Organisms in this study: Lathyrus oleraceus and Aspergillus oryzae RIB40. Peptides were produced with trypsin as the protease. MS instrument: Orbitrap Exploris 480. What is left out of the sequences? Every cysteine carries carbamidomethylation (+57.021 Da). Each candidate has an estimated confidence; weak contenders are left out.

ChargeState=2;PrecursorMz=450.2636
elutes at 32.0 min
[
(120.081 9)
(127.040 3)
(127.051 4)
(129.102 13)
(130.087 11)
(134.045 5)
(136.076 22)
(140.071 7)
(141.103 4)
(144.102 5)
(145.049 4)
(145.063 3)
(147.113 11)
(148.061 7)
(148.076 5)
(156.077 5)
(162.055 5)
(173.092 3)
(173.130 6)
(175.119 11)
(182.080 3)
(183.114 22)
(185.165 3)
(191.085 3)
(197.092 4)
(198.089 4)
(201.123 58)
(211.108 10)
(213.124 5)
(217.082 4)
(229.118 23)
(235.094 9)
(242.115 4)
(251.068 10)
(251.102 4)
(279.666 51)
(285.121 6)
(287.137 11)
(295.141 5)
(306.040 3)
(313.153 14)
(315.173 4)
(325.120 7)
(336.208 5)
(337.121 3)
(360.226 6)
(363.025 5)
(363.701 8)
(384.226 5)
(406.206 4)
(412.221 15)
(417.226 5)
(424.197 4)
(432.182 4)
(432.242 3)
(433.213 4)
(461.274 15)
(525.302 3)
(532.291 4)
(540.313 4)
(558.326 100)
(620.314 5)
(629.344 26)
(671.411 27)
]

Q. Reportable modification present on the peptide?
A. No, none to report.

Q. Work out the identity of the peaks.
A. 147.11 [y1 +K], 360.23 [y3 +NV], 461.27 [y4 +T], 558.33 [y5 +P], 279.67 [y5(2+)], 671.41 [y6 +L], 336.21 [y6(2+)], 229.12 [b2 +EV], 129.10 [y1-18], 130.09 [y1-17], 211.11 [b2-18], 201.12 [a2], 295.14 [PTN-18 internal], 313.15 [PTN internal], 412.22 [PTNV internal]

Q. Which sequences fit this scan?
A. EVLPTNVK, 0.99

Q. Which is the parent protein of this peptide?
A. Aminopeptidase (AO090023000645, Q2UGZ9, Aspergillus oryzae), residues 19 to 26.

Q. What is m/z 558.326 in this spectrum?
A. The ion y5 gives the peak at m/z 558.326; it corresponds to the last 5 residues (PTNVK), charge 1+.

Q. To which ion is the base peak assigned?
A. mz=558.326; ion=y5; description=the last 5 residues (PTNVK), charge 1+